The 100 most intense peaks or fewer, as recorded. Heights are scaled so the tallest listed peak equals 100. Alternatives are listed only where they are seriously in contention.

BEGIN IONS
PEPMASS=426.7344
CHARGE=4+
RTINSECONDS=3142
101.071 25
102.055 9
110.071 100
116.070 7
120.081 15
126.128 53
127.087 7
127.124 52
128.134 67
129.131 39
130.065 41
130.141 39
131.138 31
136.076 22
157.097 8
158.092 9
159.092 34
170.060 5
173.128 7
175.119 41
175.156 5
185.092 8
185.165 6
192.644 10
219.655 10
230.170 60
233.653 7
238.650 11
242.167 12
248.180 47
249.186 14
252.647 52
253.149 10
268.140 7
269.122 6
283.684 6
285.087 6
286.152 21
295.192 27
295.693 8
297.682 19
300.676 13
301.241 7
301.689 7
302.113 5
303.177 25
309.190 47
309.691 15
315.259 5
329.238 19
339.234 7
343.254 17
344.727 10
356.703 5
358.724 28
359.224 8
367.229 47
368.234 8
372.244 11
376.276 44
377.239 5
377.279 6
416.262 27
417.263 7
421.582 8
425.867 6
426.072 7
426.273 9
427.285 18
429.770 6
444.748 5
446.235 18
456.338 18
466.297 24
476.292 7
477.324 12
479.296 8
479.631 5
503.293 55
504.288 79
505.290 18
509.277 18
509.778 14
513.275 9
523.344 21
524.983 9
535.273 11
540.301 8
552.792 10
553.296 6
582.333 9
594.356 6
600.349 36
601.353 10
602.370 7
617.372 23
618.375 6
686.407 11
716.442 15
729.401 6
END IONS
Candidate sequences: {"(tmt)-HHIVWDSPSLQR": "firm"}
Monoisotopic mass: 1702.9106 Da | Cleavages seen: 10 of 11 | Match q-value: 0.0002 | Protein match: Complement C3 (C3, A0A8C0NYP3) | Location: 1359-1370 | Protein's organism: Canis lupus | Observed mass: 1702.908 Da | Order not fixed by the main ion series: W5-D6
Marked peaks: Imm-Q 101.07, Imm-H 110.07, tag reporter 126.13, tag reporter 127.12, tag reporter 128.13, tag reporter 129.13, tag reporter 130.14, tag reporter 131.14, internal-SP-CO 157.10, y1-NH3 158.09, Imm-W 159.09, y1 175.12, internal-SP 185.09, intact tag 230.17, b2++ 252.65, b2++ iso1 253.15, y2-NH3 286.15, y5++ 300.68, internal-WD 302.11, y2 303.18, b3++ 309.19, b3++ iso1 309.69, a1 339.23, b4++ 358.72, b4++ iso1 359.22, b1 367.23, b1 iso1 368.23, y3 416.26, y3 iso1 417.26, a2 476.29, y4 503.29, b2 504.29, b2 iso1 505.29, b6++ 509.28, b6++ iso1 509.78, y9-H2O++ 535.27, b7++ 552.79, b7++ iso1 553.30, y5-H2O 582.33, y5 600.35, y5 iso1 601.35, b3 617.37, b3 iso1 618.38, b4 716.44

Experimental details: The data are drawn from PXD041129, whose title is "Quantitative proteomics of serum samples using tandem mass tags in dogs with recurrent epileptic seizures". Taxonomy: Canis lupus. Serum proteomes of dogs were compared across four groups: healthy controls, idiopathic epilepsy with antiepileptic medication, idiopathic epilepsy without medication, and structural epilepsy. Samples were labeled with TMT six-plex and pooled with an internal standard. Conditions of this sample: material: serum. Proteolysis was carried out with trypsin. Spectra were acquired on Q Exactive.